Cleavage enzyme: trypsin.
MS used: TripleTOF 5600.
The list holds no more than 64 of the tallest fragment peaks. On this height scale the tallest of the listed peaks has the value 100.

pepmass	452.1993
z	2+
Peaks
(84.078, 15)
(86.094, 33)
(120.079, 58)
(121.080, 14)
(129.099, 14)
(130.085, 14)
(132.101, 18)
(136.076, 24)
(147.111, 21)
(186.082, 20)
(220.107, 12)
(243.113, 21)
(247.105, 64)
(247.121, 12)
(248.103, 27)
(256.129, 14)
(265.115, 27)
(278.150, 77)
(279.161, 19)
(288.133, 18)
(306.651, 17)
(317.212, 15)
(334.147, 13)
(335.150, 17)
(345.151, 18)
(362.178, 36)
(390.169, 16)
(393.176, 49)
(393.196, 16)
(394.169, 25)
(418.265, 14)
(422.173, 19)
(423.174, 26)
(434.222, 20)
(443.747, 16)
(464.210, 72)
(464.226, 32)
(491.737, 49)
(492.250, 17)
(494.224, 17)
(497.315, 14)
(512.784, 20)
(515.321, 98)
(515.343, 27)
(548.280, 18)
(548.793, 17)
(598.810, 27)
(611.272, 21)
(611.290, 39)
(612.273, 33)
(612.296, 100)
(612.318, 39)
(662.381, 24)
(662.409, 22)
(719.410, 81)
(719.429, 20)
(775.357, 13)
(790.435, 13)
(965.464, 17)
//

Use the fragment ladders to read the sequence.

The precursor, m/z 452.1993 with charge state 2+, has neutral mass 902.384 Da.

Reading the y ions from the C-terminus, with water plus a proton (19.018) as the start:
y1 147.111: +128.093 = K
y2 278.150: +131.039 = M
y3 393.176: +115.026 = D
y4 464.210: +71.034 = A
y5 611.290: +147.080 = F
What is left from the last y ion to MH+: 292.10 = tentatively E + Y, order unknown

Combined: <gap 292.10>FADMK. These steps give only the mass of each gap.

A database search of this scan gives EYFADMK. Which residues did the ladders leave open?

- EY: calculated 292.106, observed 292.10
Its calculated mass is 902.384 Da, and the precursor gives 902.384.

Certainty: almost certain
Peak labels: 147.111 y1+ +K | 278.150 y2+ +M | 393.176 y3+ +D | 464.210 y4+ +A | 611.290 y5+ +F | 129.099 y1-H2O+ | 130.085 y1-NH3+ | 422.173 b3-H2O+ | 265.115 a2+ | 84.078 imm. K-NH3 | 120.079 imm. F | 136.076 imm. Y